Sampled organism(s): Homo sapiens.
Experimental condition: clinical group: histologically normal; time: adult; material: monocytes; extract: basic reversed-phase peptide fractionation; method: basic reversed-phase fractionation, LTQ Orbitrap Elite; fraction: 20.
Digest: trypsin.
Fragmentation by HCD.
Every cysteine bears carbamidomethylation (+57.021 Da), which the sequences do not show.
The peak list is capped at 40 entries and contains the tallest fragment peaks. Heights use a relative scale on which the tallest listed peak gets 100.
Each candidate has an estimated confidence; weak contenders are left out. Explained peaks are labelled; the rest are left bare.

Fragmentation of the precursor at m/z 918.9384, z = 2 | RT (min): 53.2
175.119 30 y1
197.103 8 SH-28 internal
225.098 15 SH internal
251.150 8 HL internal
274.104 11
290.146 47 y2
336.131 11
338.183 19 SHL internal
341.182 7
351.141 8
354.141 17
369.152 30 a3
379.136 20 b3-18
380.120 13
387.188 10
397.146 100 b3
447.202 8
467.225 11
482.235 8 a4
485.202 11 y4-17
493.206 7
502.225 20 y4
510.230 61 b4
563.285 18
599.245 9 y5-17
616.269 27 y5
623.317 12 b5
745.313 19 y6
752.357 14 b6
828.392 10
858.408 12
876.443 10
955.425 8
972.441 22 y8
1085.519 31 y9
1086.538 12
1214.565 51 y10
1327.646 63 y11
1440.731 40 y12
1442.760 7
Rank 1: [Carbamyl]-ESHLIELNIENPDDR
Estimated probability: 99%
Modifications: carbamylation on the N-terminus; Molecular formula: C76H121N23O30; Theoretical neutral mass: 1835.8650 Da; Error: -1.5 ppm; Matched intensity: 79%; Backbone bonds with an ion: 10 of 14; Measured neutral mass: 1835.862 Da